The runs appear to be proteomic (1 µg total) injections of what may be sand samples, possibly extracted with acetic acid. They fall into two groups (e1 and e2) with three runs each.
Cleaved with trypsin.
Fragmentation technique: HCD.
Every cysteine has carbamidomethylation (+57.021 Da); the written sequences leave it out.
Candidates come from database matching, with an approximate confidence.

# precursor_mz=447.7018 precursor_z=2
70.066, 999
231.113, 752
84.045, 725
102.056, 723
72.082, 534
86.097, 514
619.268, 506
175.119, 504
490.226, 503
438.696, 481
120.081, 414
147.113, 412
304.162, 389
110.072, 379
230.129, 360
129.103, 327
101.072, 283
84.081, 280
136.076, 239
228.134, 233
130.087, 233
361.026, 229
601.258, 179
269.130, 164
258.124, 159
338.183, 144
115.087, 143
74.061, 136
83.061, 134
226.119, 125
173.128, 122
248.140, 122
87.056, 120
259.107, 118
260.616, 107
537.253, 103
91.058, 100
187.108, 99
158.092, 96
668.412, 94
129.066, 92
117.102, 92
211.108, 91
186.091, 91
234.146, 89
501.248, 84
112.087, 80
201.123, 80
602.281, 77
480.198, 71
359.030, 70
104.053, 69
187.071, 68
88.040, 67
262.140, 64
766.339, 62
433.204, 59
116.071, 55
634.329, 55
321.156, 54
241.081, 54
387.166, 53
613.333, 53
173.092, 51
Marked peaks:
175.12,y1 +R
304.16,y2 +E
433.20,y3 +E
490.23,y4 +G
619.27,y5 +E
766.34,y6 +F
158.09,y1-NH3
601.26,y5-H2O
258.12,b2-H2O
259.11,b2-NH3
387.17,b3-H2O
101.07,a1
248.14,a2
438.70,parent-H2O++
84.05,E-H2O immonium
102.06,E immonium
112.09,R-NH3 immonium
120.08,F immonium
Ranked matches:
* QFEGEER, 99%
PTMs: none | Chemical formula: C37H55N11O15 | Calculated monoisotopic mass: 893.3879 Da | Backbone bonds with an ion: 6 of 6 | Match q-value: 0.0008 | Residues whose order the peaks leave open: none